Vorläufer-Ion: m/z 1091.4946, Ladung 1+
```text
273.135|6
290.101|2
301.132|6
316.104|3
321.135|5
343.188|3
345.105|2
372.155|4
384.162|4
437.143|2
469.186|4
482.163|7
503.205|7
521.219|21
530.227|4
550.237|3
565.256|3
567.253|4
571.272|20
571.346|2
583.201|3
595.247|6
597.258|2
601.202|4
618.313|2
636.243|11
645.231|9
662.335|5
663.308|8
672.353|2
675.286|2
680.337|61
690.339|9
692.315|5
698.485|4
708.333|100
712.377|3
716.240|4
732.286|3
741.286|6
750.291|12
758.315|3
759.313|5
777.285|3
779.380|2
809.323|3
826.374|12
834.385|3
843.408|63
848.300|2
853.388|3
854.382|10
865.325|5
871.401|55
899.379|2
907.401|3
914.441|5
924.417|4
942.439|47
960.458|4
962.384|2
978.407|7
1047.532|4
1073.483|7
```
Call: LLDNDHYAM - secure
Modifications: none | Matched intensity: 74% | Bond coverage: 8 of 8 | Order taken from the database: none
Matched peaks: 708.333 b_6; 843.408 a_7; 680.337 a_6; 871.401 b_7; 942.439 b_8; 521.219 y_4; 571.272 b_5; 750.291 y_6; 636.243 y_5; 854.382 b_7-NH3; 482.163 internal-DNDH; 1073.483 precursor-H2O; 503.205 y_4-H2O; 978.407 y_8; 273.135 internal-HY-CO; 301.132 internal-HY; 914.441 a_8; 865.325 y_7; 924.417 b_8-H2O; 384.162 y_3; 732.286 y_6-H2O; 853.388 b_7-H2O; 345.105 internal-DND; 848.300 y_7-NH3

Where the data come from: Sample species: Homo sapiens. Islets lysed by bead beating in IGEPAL buffer; HLA-I complexes immunoprecipitated with W6/32 beads, peptides acid-eluted, 5 kDa filtered, C18 cleaned; nanoElute Aurora C18 60 min gradient on timsTOF SCP, DDA-PASEF. Sample details: material: pancreatic islets; clinical group: non-diabetic donor; treatment: none (untreated); extract: HLA class I-bound peptides (W6/32 immunoprecipitation). Protease treatment was omitted before the peptides were measured. Spectrometer: timsTOF SCP.